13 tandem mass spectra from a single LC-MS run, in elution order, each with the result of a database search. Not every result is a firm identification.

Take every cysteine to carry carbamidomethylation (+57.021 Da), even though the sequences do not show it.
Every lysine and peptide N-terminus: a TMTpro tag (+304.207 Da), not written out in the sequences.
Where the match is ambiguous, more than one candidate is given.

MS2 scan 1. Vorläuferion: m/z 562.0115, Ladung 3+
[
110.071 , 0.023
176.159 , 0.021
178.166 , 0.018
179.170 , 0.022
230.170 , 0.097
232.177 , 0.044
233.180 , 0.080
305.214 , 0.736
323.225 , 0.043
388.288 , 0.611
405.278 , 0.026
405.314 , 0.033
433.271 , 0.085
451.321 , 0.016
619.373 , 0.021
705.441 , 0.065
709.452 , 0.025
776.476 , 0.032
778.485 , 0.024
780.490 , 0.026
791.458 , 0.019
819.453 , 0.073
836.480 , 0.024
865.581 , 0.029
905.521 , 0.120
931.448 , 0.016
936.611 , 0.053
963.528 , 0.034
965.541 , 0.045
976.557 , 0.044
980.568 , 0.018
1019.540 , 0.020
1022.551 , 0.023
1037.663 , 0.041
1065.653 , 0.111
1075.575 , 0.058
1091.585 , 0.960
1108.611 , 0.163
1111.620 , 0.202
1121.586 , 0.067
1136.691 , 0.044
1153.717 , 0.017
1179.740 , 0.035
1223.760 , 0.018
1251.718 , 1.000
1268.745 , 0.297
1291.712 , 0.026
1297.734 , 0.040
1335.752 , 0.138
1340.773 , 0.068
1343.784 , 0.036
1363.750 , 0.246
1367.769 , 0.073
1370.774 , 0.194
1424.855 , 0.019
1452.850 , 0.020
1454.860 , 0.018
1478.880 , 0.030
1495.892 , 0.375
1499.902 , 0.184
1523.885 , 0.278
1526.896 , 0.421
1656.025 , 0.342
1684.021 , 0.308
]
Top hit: QKAEAD[Dehydrated]K
How sure: 40%
Observed mass: 1683.013 Da
Peak labels: 305.214 [cleaved tag] | 1684.021 [prec] | 1065.653 [b4] | 433.271 [b1] | 819.453 [y5] | 936.611 [b3] | 1136.691 [b5] | 1037.663 [a4] | 865.581 [b2] | 405.278 [a1] | 619.373 [y3] | 451.321 [y1]

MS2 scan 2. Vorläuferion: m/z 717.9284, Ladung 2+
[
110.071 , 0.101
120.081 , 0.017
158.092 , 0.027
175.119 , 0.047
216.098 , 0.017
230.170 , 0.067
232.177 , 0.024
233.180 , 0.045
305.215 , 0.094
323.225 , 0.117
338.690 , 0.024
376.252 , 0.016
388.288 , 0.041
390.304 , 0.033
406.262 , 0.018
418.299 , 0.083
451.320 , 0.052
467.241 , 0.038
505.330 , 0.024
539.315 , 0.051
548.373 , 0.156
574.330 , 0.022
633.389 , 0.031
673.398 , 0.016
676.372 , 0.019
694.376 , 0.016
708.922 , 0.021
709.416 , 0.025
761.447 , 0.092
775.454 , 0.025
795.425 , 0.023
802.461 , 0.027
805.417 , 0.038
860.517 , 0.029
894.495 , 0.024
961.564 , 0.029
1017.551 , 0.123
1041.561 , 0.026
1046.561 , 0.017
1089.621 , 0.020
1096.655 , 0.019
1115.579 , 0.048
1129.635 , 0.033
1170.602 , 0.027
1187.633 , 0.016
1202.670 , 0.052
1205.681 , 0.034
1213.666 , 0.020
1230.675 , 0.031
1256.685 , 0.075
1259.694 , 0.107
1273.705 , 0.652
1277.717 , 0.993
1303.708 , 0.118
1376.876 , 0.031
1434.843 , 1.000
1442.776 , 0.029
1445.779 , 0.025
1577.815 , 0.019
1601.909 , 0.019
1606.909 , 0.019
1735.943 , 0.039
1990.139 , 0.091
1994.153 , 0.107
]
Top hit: LSQQVTQLGR with an M+1 precursor
How sure: 90%
Calculated mass: 1432.8323 Da | Bond coverage: 8 of 9 | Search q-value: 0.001 | Protein match: Spectrin repeat containing nuclear envelope protein 1 (Syne1, A0ABK0LEP2) | Observed mass: 1433.842 Da (M+1 peak)
Peak labels: 305.215 [cleaved tag] | 761.447 [b4] | 418.299 [b1] | 175.119 [y1] | 390.304 [a1] | 633.389 [b3] | 860.517 [b5] | 961.564 [b6] | 158.092 [y1-NH3] | 505.330 [b2] | 574.330 [y5] | 1089.621 [b7] | 673.398 [y6]

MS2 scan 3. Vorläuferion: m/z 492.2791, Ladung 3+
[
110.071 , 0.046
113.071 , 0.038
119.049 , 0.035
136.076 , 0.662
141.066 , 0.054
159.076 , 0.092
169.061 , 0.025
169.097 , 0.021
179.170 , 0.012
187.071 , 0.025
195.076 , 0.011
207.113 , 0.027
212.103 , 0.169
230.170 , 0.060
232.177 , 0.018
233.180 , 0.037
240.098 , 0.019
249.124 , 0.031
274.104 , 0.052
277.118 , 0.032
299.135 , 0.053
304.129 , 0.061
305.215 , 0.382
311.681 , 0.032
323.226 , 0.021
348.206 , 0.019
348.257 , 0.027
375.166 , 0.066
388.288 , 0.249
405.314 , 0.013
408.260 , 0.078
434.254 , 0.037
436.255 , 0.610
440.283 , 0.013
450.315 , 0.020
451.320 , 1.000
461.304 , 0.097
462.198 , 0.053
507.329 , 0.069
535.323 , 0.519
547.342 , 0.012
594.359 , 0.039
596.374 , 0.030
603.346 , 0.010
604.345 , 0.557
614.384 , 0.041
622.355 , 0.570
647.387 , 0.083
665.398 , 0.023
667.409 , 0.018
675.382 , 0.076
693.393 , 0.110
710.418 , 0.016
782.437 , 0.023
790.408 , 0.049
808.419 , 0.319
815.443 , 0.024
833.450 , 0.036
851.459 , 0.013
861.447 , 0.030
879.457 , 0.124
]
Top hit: not identified
Observed mass: 1473.815 Da

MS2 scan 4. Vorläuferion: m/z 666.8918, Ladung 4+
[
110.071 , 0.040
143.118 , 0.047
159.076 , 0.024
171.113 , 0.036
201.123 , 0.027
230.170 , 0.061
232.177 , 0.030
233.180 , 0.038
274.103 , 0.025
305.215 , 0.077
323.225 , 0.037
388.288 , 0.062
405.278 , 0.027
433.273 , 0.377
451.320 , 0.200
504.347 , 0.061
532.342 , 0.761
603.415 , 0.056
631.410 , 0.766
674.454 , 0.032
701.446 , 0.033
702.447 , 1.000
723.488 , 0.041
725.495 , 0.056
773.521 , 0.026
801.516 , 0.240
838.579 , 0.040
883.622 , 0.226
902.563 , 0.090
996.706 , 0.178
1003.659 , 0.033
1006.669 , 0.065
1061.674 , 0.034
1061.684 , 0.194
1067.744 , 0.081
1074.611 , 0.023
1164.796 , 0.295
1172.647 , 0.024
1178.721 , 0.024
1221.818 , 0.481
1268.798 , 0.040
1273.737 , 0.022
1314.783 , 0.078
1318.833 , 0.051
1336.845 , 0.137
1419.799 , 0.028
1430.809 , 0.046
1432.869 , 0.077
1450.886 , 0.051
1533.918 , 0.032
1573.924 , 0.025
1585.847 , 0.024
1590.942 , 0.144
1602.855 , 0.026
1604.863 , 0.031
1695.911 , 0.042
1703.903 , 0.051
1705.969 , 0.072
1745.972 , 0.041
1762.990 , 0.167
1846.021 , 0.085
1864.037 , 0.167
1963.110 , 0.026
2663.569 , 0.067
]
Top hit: QVVAVTGDGT[Dehydrated]NDGPALKK
How sure: 60%
Next best: QVVAVTGDGTND[Dehydrated]GPALKK (25%)
Too few site-determining ions to place the modification firmly.
Observed mass: 2663.538 Da
Peak labels under the best match: 702.447 [b4] | 631.410 [b3] | 532.342 [b2] | 1221.818 [y6] | 433.273 [b1] | 1164.796 [y5] | 801.516 [b5] | 883.622 [y2] | 451.320 [y1] | 996.706 [y3] | 1762.990 [y12] | 1864.037 [y13] | 1590.942 [y10] | 1336.845 [y7] | 902.563 [b6] | 1846.021 [y13-H2O] | 1067.744 [y4] | 1432.869 [y8-H2O] | 305.215 [cleaved tag] | 1705.969 [y11] | 504.347 [a2] | 603.415 [a3] | 1450.886 [y8] | 1318.833 [y7-H2O] | 143.118 [VA-CO internal] | 1745.972 [y12-NH3] | 171.113 [VA internal] | 674.454 [a4] | 1533.918 [y9] | 201.123 [VT internal] | 405.278 [a1] | 1963.110 [y14] | 773.521 [a5] | 1573.924 [y10-NH3] | 274.103 [TGD internal] | 159.076 [TG internal] | 1074.611 [b8]

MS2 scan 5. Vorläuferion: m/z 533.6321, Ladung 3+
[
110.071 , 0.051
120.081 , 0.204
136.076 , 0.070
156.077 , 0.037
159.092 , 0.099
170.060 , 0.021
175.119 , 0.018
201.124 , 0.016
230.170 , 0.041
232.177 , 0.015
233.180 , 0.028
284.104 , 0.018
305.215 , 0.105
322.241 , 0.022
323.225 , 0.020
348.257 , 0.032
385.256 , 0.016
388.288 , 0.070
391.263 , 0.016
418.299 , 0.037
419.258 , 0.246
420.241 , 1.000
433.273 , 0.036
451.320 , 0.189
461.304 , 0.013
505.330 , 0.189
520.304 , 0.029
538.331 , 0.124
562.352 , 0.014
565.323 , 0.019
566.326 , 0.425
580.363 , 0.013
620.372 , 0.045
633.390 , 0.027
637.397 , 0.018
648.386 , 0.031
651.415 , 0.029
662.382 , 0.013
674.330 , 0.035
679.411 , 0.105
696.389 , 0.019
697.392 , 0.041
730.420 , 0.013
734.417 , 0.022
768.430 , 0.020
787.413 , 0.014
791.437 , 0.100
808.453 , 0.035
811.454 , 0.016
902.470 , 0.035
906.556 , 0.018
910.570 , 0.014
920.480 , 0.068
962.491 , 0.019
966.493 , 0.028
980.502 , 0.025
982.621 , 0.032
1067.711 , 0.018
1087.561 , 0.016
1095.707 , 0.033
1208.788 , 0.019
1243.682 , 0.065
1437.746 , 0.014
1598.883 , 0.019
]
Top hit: NFLEGD[Dehydrated]WK
How sure: 90%
Calculated mass: 1597.8750 Da | Precursor mass error: -0.3 ppm | Bond coverage: 7 of 7 | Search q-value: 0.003 | Protein match: Endophilin-B2 (Sh3glb2, Q5PPJ9) | Observed mass: 1597.874 Da
Peak labels: 566.326 [b2] | 419.258 [b1] | 120.081 [imm. F] | 451.320 [y1] | 538.331 [a2] | 305.215 [cleaved tag] | 679.411 [b3] | 791.437 [y4] | 159.092 [imm. W] | 920.480 [y5] | 620.372 [y2-NH3] | 902.470 [y5-H2O] | 808.453 [b4] | 651.415 [a3] | 734.417 [y3] | 962.491 [b6] | 1598.883 [prec] | 284.104 [D[Dehydrated]W internal] | 637.397 [y2] | 391.263 [a1] | 662.382 [b3-NH3]

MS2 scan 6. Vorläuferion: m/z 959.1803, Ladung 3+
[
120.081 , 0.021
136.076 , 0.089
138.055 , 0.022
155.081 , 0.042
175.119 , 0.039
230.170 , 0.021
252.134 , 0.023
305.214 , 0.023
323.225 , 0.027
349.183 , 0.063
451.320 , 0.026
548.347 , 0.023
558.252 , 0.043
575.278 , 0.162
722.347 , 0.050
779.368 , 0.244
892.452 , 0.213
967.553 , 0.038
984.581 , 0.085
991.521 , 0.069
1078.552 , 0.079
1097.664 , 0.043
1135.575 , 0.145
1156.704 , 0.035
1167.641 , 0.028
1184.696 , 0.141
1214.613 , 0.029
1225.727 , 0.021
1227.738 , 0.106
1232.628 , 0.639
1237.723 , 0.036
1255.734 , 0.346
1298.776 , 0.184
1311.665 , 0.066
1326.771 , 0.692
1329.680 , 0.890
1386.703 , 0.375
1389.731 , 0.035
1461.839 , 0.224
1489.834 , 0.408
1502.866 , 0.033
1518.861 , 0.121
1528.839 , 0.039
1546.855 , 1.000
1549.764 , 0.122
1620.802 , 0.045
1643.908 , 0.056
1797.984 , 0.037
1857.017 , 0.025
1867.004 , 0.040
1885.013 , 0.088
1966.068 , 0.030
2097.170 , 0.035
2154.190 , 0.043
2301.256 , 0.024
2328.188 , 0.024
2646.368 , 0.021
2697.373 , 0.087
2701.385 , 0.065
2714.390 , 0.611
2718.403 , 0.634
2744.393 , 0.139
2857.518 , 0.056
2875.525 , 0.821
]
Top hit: SRPPLELSAAYGPPGSVLGFPESSR
How sure: 99%
Calculated mass: 2874.5200 Da | Precursor mass error: -0.3 ppm | Bond coverage: 18 of 24 | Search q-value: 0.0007 | Observed mass: 2874.519 Da | Cleavage: one end was not made by the enzyme
Peak labels: 1546.855 [b12] | 1329.680 [y13] | 2875.525 [prec] | 1326.771 [b10] | 1232.628 [y12] | 1489.834 [b11] | 1386.703 [y14] | 1255.734 [b9] | 779.368 [y7] | 1461.839 [a11] | 892.452 [y8] | 1298.776 [a10] | 575.278 [y5] | 1135.575 [y11] | 1184.696 [b8] | 1549.764 [y15] | 1518.861 [a12] | 1227.738 [a9] | 136.076 [imm. Y] | 1885.013 [b16] | 984.581 [b6] | 1078.552 [y10] | 991.521 [y9] | 1311.665 [y13-H2O] | 349.183 [y3] | 1643.908 [b13] | 722.347 [y6] | 1620.802 [y16] | 558.252 [y5-NH3] | 1097.664 [b7] | 2154.190 [b19] | 155.081 [GP internal] | 1867.004 [b16-H2O] | 175.119 [y1] | 1528.839 [b12-H2O] | 967.553 [b6-NH3] | 1797.984 [b15] | 1237.723 [b9-H2O] | 2097.170 [b18] | 1156.704 [a8] | 1966.068 [b17-H2O] | 1214.613 [y12-H2O] | 1857.017 [a16] | 2301.256 [b20] | 2328.188 [y23] | 252.134 [GPP internal] | 305.214 [cleaved tag] | 548.347 [b2] | 120.081 [imm. F]

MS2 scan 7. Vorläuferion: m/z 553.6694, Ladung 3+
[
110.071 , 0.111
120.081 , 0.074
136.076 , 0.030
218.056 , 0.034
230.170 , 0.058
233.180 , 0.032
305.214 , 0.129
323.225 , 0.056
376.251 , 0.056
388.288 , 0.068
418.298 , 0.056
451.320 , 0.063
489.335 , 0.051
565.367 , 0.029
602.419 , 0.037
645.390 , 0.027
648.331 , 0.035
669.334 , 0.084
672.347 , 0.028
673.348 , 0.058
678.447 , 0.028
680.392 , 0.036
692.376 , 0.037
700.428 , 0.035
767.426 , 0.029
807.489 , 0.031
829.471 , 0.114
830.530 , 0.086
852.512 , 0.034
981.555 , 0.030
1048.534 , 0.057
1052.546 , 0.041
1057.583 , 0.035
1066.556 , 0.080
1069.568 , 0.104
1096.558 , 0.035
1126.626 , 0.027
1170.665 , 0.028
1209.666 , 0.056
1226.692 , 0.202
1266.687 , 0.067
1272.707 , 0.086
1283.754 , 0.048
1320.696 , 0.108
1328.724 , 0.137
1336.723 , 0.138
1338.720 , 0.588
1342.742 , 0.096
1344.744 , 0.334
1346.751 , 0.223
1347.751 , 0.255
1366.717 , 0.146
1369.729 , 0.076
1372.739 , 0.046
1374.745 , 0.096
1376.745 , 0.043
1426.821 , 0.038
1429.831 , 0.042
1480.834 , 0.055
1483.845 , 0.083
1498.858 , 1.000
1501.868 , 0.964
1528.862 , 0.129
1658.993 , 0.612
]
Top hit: ALLIDELNK + a sodium ion in place of a proton (+21.982 Da) (site open)
How sure: 40%
Observed mass: 1657.986 Da
Peak labels: 1658.993 [prec] | 305.214 [cleaved tag] | 829.471 [y4] | 830.530 [b5] | 451.320 [y1] | 376.251 [b1] | 489.335 [b2] | 1283.754 [y8] | 602.419 [b3] | 1057.583 [y6] | 981.555 [b6] | 565.367 [y2] | 1170.665 [y7] | 678.447 [y3]

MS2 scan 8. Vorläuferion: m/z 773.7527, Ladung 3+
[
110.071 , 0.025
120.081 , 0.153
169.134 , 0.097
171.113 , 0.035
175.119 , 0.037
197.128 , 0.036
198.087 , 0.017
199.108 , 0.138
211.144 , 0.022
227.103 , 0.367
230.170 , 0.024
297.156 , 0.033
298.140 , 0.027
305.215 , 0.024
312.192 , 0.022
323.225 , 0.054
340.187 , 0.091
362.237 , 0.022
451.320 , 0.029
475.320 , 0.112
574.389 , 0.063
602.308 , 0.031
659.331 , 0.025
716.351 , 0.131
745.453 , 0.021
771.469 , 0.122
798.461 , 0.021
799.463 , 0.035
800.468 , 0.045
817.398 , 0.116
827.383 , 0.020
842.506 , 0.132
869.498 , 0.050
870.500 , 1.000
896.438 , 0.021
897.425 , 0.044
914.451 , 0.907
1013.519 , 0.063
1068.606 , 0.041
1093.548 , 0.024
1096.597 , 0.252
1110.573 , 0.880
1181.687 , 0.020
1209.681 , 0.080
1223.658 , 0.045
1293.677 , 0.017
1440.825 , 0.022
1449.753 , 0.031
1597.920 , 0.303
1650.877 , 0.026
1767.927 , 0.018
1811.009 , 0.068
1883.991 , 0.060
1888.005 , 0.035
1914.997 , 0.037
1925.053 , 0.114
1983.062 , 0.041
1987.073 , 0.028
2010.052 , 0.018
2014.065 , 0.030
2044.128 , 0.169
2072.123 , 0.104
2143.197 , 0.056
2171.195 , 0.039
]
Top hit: GIVN[Ammonia-loss]GAAPELPVPTGGPMAGAR
How sure: 40%
Observed mass: 2318.236 Da
Peak labels: 870.500 [b7] | 914.451 [y10] | 1110.573 [y12] | 227.103 [PE internal] | 1096.597 [b9] | 199.108 [PT internal] | 842.506 [a7] | 716.351 [y8] | 771.469 [a6] | 817.398 [y9] | 475.320 [b2] | 169.134 [PV-CO internal] | 340.187 [PEL internal] | 1209.681 [b10] | 1013.519 [y11] | 574.389 [b3] | 1223.658 [y13] | 897.425 [y10-NH3] | 1068.606 [a9] | 175.119 [y1] | 197.128 [PV internal] | 799.463 [b6] | 171.113 [PT-CO internal] | 297.156 [GAAP internal] | 602.308 [y6] | 1449.753 [y15] | 298.140 [APE internal] | 659.331 [y7] | 1093.548 [y12-NH3] | 305.215 [cleaved tag] | 362.237 [b1] | 211.144 [LP internal] | 896.438 [y10-H2O] | 1181.687 [a10]

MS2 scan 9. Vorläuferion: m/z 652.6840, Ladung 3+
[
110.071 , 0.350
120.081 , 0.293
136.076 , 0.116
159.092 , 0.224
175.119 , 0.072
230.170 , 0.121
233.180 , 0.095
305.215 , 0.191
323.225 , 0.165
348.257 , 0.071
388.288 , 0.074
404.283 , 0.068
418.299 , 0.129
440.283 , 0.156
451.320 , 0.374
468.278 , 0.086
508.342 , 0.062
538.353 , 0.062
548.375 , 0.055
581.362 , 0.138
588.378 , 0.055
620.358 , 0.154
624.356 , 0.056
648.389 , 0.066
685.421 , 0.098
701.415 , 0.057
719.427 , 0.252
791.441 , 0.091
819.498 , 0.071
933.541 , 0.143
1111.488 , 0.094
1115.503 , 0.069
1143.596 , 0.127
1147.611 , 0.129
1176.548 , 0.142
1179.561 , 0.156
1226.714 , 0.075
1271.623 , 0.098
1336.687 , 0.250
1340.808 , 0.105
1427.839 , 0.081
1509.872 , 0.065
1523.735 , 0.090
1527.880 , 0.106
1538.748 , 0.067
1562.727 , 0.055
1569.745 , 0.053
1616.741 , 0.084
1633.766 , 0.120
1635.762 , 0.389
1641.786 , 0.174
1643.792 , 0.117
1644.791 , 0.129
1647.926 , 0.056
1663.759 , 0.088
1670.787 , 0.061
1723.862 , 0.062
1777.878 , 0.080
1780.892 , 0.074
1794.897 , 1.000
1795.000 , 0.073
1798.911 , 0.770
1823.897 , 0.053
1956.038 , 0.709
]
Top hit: ISDLGLACDFSK and a sodium ion in place of a proton (+21.982 Da), position not fixed by the fragments
How sure: 40%
Observed mass: 1955.030 Da
Peak labels: 1956.038 [prec] | 451.320 [y1] | 120.081 [imm. F] | 1336.687 [y9] | 305.215 [cleaved tag] | 620.358 [b3] | 418.299 [b1] | 1271.623 [b9] | 685.421 [y3] | 1538.748 [y11] | 538.353 [y2]

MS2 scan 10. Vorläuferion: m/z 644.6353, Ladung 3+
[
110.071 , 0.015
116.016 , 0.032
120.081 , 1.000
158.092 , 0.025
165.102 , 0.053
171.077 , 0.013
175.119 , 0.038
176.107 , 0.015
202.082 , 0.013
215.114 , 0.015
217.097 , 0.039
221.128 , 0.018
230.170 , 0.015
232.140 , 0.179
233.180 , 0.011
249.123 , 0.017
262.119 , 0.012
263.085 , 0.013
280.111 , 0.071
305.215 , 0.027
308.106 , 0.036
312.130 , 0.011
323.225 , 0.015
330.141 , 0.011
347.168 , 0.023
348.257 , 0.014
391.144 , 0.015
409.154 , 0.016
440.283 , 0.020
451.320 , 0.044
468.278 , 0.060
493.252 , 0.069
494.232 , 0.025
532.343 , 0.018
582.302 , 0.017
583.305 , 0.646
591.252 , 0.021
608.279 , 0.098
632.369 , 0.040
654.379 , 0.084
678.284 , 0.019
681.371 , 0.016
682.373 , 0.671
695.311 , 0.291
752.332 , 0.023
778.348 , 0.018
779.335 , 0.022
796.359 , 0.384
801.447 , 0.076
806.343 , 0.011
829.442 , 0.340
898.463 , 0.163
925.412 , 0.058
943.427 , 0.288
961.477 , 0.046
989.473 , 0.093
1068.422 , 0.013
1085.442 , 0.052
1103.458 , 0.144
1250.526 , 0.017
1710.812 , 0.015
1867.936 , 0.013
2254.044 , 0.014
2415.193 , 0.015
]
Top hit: YDVFCFTSNFN[Deamidated]GR
How sure: 99%
Calculated mass: 1930.8844 Da | Precursor mass error: -0.2 ppm | Bond coverage: 12 of 12 | Protein match: Hyaluronan and proteoglycan link protein 1 (Hapln1, P03994) | Observed mass: 1930.884 Da
Peak labels: 120.081 [imm. F] | 682.373 [b3] | 583.305 [b2] | 796.359 [y7] | 829.442 [b4] | 695.311 [y6] | 943.427 [y8] | 232.140 [y2] | 1103.458 [y9] | 608.279 [y5] | 989.473 [b5] | 654.379 [a3] | 801.447 [a4] | 280.111 [FC-CO internal] | 468.278 [b1] | 925.412 [y8-H2O] | 1085.442 [y9-H2O] | 961.477 [a5] | 175.119 [y1] | 308.106 [FC internal] | 305.215 [cleaved tag] | 494.232 [y4] | 158.092 [y1-NH3] | 347.168 [y3] | 779.335 [y7-NH3] | 591.252 [y5-NH3] | 440.283 [a1] | 678.284 [y6-NH3] | 778.348 [y7-H2O] | 221.128 [FT-CO internal] | 249.123 [FT internal] | 1250.526 [y10] | 409.154 [CFT internal] | 391.144 [CFT-H2O internal] | 215.114 [y2-NH3] | 202.082 [SN internal] | 262.119 [NF internal] | 330.141 [y3-NH3]

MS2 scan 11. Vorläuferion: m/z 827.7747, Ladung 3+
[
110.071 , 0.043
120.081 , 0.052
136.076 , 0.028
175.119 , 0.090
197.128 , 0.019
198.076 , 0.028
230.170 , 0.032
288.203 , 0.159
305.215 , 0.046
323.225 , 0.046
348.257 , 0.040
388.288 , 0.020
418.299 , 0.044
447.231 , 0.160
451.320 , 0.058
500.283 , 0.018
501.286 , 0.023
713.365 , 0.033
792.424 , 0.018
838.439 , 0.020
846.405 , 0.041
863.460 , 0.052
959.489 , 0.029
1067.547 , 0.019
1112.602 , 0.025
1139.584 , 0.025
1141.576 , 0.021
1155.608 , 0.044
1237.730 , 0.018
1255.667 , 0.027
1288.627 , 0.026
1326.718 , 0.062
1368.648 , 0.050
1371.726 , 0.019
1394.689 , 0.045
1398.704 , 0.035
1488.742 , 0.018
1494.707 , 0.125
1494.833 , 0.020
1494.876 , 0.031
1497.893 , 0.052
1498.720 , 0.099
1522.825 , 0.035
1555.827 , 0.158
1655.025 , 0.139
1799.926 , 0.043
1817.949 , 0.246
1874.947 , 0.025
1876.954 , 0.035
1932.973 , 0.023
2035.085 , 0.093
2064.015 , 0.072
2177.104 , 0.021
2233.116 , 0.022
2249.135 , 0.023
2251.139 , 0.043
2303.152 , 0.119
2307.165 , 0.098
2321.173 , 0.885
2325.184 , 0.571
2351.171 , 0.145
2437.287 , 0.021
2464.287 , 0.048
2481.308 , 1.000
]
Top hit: unassigned
Observed mass: 2480.302 Da

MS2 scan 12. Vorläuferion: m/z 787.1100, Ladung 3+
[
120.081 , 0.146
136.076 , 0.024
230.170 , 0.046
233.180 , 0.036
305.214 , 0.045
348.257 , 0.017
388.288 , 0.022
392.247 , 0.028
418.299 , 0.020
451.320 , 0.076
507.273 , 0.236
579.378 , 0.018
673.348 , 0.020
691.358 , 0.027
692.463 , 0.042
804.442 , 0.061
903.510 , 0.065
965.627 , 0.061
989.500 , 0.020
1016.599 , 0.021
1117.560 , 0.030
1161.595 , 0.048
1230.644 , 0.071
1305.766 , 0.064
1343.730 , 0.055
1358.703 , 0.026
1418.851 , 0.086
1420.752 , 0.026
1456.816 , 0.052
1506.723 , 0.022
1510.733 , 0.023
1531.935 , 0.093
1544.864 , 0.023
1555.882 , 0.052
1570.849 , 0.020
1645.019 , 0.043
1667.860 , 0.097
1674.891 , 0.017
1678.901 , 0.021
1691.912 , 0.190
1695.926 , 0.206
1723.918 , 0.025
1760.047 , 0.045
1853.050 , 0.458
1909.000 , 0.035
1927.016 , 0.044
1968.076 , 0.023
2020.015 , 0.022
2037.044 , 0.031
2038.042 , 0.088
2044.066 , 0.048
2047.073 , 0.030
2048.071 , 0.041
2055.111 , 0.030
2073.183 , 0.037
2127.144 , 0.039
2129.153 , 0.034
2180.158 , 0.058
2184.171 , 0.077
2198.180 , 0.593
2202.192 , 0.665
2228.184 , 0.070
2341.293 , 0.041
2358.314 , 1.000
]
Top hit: SDPSIVLLLQCDIQK, carrying a sodium ion in place of a proton (+21.982 Da) at an undetermined site
How sure: 90%
Protein match: Visinin-like protein 1 (Vsnl1, P62762) | Observed mass: 2358.308 Da
Peak labels: 1853.050 [y13] | 507.273 [b2] | 1667.860 [b12] | 451.320 [y1] | 1230.644 [y7] | 903.510 [b6] | 804.442 [b5] | 1343.730 [y8] | 1555.882 [y10] | 1456.816 [y9] | 305.214 [cleaved tag] | 692.463 [y3] | 1909.000 [b14] | 1117.560 [y6] | 392.247 [b1] | 691.358 [b4] | 1968.076 [y14] | 1016.599 [b7] | 989.500 [y5] | 673.348 [b4-H2O] | 579.378 [y2]

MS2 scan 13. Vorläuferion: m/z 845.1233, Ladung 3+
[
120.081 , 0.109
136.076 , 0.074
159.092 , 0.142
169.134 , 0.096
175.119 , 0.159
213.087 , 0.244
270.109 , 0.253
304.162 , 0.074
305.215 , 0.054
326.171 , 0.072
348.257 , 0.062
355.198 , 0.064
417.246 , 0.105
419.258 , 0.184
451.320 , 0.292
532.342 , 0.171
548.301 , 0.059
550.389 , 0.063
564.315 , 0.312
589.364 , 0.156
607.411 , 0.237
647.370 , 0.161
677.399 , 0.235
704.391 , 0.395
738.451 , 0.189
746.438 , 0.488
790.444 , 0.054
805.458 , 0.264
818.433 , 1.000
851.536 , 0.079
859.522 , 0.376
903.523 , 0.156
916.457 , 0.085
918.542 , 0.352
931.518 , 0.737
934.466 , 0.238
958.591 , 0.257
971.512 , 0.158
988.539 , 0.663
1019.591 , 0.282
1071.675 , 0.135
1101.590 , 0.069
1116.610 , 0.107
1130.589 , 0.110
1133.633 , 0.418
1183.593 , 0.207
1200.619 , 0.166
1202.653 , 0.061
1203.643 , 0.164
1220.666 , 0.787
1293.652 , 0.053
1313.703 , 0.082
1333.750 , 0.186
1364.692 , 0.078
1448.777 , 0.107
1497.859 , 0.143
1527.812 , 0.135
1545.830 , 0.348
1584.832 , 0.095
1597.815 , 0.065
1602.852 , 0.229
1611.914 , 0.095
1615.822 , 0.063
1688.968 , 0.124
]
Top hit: NLGDNLGPDLSNTLQIFLER
How sure: 99%
Calculated mass: 2532.3509 Da | Precursor mass error: -1.1 ppm | Bond coverage: 19 of 19 | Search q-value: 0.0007 | Protein match: Cullin-associated NEDD8-dissociated protein 1 (Cand1, P97536) | Observed mass: 2532.348 Da | Cleavage: one end was not made by the enzyme
Peak labels: 818.433 [b5] | 1220.666 [y10] | 931.518 [b6] | 988.539 [b7] | 1133.633 [y9] | 704.391 [b4] | 918.542 [y7] | 1545.830 [y13] | 564.315 [y4] | 1019.591 [y8] | 805.458 [y6] | 270.109 [GPD internal] | 213.087 [PD internal] | 677.399 [y5] | 1602.852 [y14] | 1183.593 [b9-NH3] | 1333.750 [y11] | 419.258 [b1] | 532.342 [b2] | 1200.619 [b9] | 1203.643 [y10-NH3] | 175.119 [y1] | 971.512 [b7-NH3] | 903.523 [a6] | 589.364 [b3] | 1527.812 [y13-H2O] | 120.081 [imm. F] | 1116.610 [y9-NH3] | 1448.777 [y12] | 417.246 [y3] | 1584.832 [y14-H2O] | 1313.703 [b10] | 304.162 [y2] | 326.171 [PDL internal] | 1597.815 [b13-H2O] | 1615.822 [b13] | 1202.653 [y10-H2O] | 790.444 [a5] | 305.215 [cleaved tag]

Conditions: The sample analysed here came from Rattus norvegicus. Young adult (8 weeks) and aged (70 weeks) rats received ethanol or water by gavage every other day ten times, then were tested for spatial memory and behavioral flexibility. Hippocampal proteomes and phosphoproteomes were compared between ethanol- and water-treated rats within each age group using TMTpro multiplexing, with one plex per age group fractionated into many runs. Recorded for this sample: material: hippocampus; time: aged (70 weeks old at start); tmt mix: ethanol gavage and water gavage rats; fraction: 7. Cleaved with trypsin. Source instrument: Q Exactive HF.